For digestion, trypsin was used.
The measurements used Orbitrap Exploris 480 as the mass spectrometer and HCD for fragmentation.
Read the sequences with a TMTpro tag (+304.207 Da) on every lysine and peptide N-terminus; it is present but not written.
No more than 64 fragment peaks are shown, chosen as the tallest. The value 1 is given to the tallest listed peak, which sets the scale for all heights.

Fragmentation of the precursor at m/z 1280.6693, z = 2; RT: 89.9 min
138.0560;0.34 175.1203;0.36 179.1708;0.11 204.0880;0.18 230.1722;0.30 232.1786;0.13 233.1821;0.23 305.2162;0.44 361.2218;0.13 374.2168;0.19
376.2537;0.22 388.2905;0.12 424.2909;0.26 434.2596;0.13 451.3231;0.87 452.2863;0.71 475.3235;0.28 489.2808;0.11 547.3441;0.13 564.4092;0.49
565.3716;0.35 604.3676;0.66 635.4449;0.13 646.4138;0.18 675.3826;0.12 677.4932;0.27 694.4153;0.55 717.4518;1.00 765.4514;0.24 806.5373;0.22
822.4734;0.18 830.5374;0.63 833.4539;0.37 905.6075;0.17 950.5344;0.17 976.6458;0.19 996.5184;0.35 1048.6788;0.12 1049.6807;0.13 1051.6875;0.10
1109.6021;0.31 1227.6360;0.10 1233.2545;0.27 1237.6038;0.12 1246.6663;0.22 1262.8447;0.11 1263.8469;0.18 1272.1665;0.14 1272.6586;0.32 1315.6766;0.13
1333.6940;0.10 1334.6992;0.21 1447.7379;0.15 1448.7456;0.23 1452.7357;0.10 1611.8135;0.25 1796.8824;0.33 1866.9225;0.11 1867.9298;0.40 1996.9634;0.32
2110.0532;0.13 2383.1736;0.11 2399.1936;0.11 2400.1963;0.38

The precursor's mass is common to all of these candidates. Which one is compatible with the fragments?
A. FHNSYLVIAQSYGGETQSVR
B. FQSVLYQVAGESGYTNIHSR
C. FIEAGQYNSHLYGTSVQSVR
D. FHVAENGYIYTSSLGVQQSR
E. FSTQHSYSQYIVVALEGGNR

C = FIEAGQYNSHLYGTSVQSVR. b and y ions matched in the spectrum: 4 for A, 2 for B, 18 for C, 2 for D and 2 for E.

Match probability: 0.99
Fragment assignments:
y1 175.1203
y3 361.2218
y4 489.2808
y6 675.3826
y8 833.4539
y9 996.5184
y10 1109.6021
y11 1246.6663
y12 1333.6940
y13 1447.7379
y17 1866.9225
b1 452.2863
b2 565.3716
b3 694.4153
b4 765.4514
b5 822.4734
b6 950.5344
b8 1227.6360
y12-H2O 1315.6766
b14-H2O 1867.9298
a1 424.2909
tag ion 305.2162
y13 M+1 1448.7456